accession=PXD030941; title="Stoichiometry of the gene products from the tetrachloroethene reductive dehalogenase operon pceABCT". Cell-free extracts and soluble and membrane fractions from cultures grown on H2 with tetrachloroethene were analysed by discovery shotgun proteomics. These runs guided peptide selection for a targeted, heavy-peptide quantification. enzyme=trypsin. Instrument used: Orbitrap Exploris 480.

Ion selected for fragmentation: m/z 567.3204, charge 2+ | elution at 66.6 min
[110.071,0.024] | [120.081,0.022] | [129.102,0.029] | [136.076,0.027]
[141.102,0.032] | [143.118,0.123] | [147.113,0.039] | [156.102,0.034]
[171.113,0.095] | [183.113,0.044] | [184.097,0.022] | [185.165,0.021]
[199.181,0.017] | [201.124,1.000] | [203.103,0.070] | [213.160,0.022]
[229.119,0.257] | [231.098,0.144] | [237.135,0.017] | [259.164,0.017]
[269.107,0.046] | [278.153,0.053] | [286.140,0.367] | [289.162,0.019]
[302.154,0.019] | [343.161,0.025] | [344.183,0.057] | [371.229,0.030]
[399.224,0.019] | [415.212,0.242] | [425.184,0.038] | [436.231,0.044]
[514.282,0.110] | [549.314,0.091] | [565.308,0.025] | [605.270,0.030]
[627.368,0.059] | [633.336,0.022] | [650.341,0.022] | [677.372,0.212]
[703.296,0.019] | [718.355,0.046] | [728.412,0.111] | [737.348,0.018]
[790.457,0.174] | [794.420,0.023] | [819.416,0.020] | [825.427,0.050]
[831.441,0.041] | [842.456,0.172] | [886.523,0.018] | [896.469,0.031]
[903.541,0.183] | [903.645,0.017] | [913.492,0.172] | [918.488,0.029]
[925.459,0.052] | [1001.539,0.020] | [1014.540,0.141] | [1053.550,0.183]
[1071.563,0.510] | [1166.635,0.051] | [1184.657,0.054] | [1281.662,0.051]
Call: TELLQIFNR, probability 0.99
Formula: C51H84N14O15
Mass error: +1.9 ppm
Explained intensity: 18%
Backbone bonds with an ion: 6 of 8
Ions assigned: 677.372 y5; 903.541 y7; 790.457 y6; 231.098 b2; 549.314 y4; 203.103 a2; 344.183 b3; 436.231 y3; 120.081 F immonium; 289.162 y2; 886.523 y7-NH3
Probably co-isolated: MGLLLDMSPR, charge 2, m/z 566.80; its peaks: 302.154 b3; 605.270 y5; 718.355 y6; 831.441 y7; 1001.539 y9